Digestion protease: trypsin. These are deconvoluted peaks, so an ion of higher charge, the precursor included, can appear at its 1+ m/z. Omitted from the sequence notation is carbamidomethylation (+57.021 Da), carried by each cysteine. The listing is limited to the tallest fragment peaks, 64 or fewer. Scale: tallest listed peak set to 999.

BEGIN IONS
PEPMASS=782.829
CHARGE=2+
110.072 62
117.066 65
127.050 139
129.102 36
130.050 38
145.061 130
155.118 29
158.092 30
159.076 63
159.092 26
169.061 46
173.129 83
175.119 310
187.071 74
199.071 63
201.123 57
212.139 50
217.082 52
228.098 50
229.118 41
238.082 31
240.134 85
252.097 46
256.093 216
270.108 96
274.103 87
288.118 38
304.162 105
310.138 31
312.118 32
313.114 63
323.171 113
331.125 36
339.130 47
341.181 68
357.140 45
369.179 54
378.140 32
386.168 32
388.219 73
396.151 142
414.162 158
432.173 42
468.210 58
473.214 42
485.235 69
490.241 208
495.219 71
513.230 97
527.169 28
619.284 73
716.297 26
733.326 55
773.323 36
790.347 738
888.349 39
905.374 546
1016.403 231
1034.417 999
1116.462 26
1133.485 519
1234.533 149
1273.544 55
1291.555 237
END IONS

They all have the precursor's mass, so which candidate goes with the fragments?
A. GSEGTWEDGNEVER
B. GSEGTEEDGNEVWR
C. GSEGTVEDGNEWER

GSEGTVEDGNEWER, option C.

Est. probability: 0.99
Interpreted peaks: y8 1034.42; y6 790.35; y7 905.37; y9 1133.49; y1 175.12; y11 1291.56; y8-H2O 1016.40; b3-H2O 256.09; y3 490.24; b5-H2O 414.16; y10 1234.53; b2-H2O 127.05; b2 145.06; y2 304.16; b6-H2O 513.23; int(EGT-H2O) 270.11; b3 274.10; int(TV-CO) 173.13; int(EG) 187.07; y4 619.28; a2 117.07; int(SE-H2O) 199.07; b4-H2O 313.11; int(GT) 159.08; int(TV) 201.12; y5 733.33; y11-H2O 1273.54; int(SE) 217.08; int(EG-H2O) 169.06; y3-NH3 473.21; b5 432.17; int(VE) 229.12; y7-NH3 888.35; int(EGT) 288.12; y6-NH3 773.32; b4 331.13; y1-NH3 158.09; W immonium 159.09; y9-NH3 1116.46; y5-NH3 716.30